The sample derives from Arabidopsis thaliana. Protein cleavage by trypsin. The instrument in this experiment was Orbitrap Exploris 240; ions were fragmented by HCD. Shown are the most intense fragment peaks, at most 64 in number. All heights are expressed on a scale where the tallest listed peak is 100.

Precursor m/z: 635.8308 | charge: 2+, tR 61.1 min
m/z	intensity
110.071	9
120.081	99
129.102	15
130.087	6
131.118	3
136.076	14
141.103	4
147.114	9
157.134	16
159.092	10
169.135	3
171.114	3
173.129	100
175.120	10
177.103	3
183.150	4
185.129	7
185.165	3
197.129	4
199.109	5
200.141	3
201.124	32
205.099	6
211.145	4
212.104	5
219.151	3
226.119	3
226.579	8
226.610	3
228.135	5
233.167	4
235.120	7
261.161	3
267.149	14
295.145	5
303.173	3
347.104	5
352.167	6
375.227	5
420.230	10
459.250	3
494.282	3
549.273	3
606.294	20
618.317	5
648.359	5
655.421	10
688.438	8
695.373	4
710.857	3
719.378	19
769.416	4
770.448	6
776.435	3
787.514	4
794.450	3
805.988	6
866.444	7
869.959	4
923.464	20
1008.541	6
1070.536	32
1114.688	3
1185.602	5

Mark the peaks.
147.11: y1 +K, 420.23: y3 +C(cam)L, 549.27: y4 +E, 606.29: y5 +G, 719.38: y6 +L, 866.44: y7 +F, 923.46: y8 +G, 1070.54: y9 +F, 201.12: b2 +TV, 129.10: y1-H2O, 130.09: y1-NH3, 173.13: a2, 171.11: internal-LG, 177.10: internal-FG-CO, 205.10: internal-FG, 233.17: internal-FL-CO, 261.16: internal-FL, 347.10: internal-GEC(cam), 352.17: internal-FGF, 120.08: F immonium

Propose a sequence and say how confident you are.
TVFGFLGEC(cam)LK
Confidence: 99%
Next best: none in contention

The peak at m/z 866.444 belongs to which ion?
mz=866.444; ion=y7; description=the last 7 residues (FLGECLK), charge 1+

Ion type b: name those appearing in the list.
b2.